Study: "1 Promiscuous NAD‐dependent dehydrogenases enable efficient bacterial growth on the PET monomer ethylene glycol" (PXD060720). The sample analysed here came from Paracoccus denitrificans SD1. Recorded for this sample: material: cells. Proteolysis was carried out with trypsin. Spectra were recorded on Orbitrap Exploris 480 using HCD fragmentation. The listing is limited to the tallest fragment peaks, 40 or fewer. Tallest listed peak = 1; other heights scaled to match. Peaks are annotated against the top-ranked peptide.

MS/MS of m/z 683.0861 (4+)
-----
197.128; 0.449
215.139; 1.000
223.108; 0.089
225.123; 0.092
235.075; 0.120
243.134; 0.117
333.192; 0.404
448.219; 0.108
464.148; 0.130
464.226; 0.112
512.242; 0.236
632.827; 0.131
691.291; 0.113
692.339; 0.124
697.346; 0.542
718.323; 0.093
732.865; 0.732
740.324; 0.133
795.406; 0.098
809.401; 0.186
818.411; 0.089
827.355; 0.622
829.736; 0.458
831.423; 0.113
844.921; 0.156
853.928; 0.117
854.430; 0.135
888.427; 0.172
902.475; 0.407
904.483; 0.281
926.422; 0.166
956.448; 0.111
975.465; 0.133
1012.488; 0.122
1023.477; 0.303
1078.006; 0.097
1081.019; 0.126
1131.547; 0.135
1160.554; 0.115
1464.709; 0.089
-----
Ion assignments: 333.192 y2 +WK, 448.219 y3 +D, 740.324 y5 +YE, 827.355 y6 +S, 926.422 y7 +V, 1023.477 y8 +P, 512.242 y8 2+, 1012.488 y17 2+, 1081.019 y18 2+ +H, 829.736 y22 3+, 243.134 b2 +EI, 818.411 b15 2+, 853.928 b16 2+ +A, 225.123 b2-H2O, 809.401 b15-H2O 2+, 844.921 b16-H2O 2+, 215.139 a2, 197.128 PV internal, 464.226 PASAH internal, 691.291 PVSYED internal, 854.430 b16 2+ isotope
Sequence: EIPASAHIARPESFEAPVSYEDWK
Chance of being right: 0.90
Close rivals: none
Mods: none
Chemical formula: C124H181N31O39
Theoretical neutral mass: 2728.3133 Da
Mass error: +0.7 ppm
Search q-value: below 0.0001
Protein match: Tol-Pal system protein TolB (tolB, A1AZV4)
Species: Paracoccus denitrificans